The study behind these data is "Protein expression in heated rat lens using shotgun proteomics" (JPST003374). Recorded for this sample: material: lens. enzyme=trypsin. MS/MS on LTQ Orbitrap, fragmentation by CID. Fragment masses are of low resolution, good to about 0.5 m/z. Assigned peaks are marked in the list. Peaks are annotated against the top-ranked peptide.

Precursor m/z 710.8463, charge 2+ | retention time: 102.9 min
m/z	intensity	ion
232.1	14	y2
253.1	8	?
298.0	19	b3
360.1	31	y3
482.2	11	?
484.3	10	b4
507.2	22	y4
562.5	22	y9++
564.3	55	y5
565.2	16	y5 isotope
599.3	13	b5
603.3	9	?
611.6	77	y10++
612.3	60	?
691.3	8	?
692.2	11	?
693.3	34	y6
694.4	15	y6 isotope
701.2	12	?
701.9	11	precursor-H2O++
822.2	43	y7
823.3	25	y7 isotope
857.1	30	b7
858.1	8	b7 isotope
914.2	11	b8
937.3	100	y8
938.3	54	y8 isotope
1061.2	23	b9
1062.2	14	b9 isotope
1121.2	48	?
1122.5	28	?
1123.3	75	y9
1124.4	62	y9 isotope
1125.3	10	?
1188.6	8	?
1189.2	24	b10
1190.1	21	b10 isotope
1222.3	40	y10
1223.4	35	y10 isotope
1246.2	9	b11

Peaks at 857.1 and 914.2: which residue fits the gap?
Spacing 57.1 -> glycine (G), residue mass 57.0.

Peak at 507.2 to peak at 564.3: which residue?
Observed 57.1, residue mass 57.0, matched to glycine (G).

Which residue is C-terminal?
Arginine, written R.

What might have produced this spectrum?
VVVWDEEGFQGR
Assignment confidence: 99%

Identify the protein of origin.
Beta-crystallin A4 (Cryba4, P56374, Rattus norvegicus), residues 14 to 25.

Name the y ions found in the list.
y2, y3, y4, y5, y6, y7, y8, y9 and y10.

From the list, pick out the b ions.
b3, b4, b5, b7, b8, b9, b10 and b11.

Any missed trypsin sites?
Count: 0.